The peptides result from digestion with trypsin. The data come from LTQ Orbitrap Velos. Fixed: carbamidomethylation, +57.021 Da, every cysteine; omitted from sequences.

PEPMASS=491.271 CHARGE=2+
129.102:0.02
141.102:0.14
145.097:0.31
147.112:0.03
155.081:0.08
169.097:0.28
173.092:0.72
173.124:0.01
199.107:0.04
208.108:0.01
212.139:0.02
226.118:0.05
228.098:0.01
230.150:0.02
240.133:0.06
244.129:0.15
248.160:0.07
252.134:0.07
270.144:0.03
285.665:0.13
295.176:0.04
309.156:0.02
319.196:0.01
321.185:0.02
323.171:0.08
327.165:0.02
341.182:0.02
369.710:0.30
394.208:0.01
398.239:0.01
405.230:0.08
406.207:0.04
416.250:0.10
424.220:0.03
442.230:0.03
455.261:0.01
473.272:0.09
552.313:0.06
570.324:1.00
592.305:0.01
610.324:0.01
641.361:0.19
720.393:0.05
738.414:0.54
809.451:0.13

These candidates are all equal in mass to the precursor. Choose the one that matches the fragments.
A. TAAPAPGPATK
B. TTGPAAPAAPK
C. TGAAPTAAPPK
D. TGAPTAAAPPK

(A)
Matching the b and y ions to the spectrum gives 16 for A, 1 for B, 1 for C and 2 for D.

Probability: 99%
Peak identities: 129.102 = y1-H2O+, 141.102 = int(AP-CO), 145.097 = a2+, 147.112 = y1+, 155.081 = b2-H2O+, 169.097 = int(AP), 173.092 = b2+, 226.118 = b3-H2O+, 230.150 = y2-H2O+, 240.133 = int(AAP), 244.129 = b3+, 248.160 = y2+, 252.134 = int(PGP), 270.144 = int(PAT), 285.665 = y6++, 319.196 = y3+, 321.185 = y7++, 323.171 = b4-H2O+, 327.165 = int(GPAT), 341.182 = b4+, 369.710 = y8++, 394.208 = b5-H2O+, 398.239 = y4-H2O+, 405.230 = y9++, 416.250 = y4+, 424.220 = int(PGPAT), 455.261 = y5-H2O+, 473.272 = y5+, 552.313 = y6-H2O+, 570.324 = y6+, 641.361 = y7+, 738.414 = y8+, 809.451 = y9+